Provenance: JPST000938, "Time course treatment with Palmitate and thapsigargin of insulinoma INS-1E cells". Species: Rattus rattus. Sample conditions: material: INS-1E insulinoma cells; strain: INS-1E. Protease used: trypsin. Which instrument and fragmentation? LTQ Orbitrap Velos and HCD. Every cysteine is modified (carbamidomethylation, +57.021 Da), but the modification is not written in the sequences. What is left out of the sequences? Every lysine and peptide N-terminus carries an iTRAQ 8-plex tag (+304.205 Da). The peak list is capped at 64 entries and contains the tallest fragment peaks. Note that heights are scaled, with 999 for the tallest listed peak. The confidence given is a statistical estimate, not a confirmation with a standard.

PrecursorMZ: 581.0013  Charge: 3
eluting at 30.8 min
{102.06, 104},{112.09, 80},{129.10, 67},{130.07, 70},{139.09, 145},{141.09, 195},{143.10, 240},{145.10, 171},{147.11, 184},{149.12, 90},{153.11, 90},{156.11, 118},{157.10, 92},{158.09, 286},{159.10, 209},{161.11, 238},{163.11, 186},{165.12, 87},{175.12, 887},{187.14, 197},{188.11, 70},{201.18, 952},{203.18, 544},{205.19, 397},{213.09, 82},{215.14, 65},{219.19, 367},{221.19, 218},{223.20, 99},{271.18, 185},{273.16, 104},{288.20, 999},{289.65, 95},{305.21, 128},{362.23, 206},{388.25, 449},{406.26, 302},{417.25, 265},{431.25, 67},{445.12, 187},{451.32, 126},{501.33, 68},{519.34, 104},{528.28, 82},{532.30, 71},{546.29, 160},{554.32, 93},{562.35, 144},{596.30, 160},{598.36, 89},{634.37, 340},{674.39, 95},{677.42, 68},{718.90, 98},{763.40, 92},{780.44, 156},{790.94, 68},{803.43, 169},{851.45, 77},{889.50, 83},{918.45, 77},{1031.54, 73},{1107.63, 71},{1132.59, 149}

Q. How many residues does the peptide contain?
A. Its length is 9 residues.

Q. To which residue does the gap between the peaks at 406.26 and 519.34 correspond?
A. Peak-to-peak difference 113.08; matches leucine or isoleucine (L/I), residue mass 113.08.

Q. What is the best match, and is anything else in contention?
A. TIDEKEELR (almost certain)

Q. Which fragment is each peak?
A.
175.12: y1
288.20: y2
417.25: y3
546.29: y4
1107.63: y6
554.32: y6²⁺
406.26: b1
519.34: b2
634.37: b3
763.40: b4
598.36: b5²⁺
158.09: y1-NH3
271.18: y2-NH3
528.28: y4-H2O
501.33: b2-H2O
718.90: b7-NH3²⁺
102.06: imm(E)
112.09: imm(R-NH3)
305.21: cleaved tag

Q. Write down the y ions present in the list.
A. y1, y2, y3, y4 and y6.

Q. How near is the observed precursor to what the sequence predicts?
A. Theoretical m/z 581.0032; mass error -3.3 ppm.

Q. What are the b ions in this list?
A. b1, b2, b3, b4 and b5.

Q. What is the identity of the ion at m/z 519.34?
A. The peak at m/z 519.34 is the ion b2, which here means the first 2 residues (TI), charge 1+.